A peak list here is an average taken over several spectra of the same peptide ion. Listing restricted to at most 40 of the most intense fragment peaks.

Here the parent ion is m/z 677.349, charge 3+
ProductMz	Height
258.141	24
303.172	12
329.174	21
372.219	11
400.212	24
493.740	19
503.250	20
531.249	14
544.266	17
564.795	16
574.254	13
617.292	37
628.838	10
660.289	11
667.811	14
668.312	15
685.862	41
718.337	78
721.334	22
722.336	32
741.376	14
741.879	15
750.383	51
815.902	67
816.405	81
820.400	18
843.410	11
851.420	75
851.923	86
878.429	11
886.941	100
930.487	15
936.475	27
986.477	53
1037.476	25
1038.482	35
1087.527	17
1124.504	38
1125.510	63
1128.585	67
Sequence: SAVAAMEGGKPTIVTNAEGAR [99%]
PTMs: none
Formula: C84H144N26O30S
Theoretical neutral mass: 2029.0262 Da
Bonds covered: 13 of 20
Order not shown by the fragments: S1-A2, P11-T12, I13-V14, A17-E18, G19-R21
Labelled peaks: y3 = 303.172; y5 = 503.250; y6 = 617.292; y7 = 718.337; y9 = 930.487; y11 = 1128.585; y11^2 = 564.795; y12^2 = 628.838; y14^2 = 685.862; y15^2 = 750.383; y16^2 = 815.902; y17^2 = 851.420; y18^2 = 886.941; y19^2 = 936.475; b3 = 258.141; b4 = 329.174; b5 = 400.212; b6 = 531.249; b7 = 660.289; y15-H2O^2 = 741.376; y15-NH3^2 = 741.879; y18-NH3^2 = 878.429; a5 = 372.219; y16^2+i = 816.405; y17^2+i = 851.923

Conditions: In terms of species, the sample is from Zea mays. Ion dissociation was performed by CID.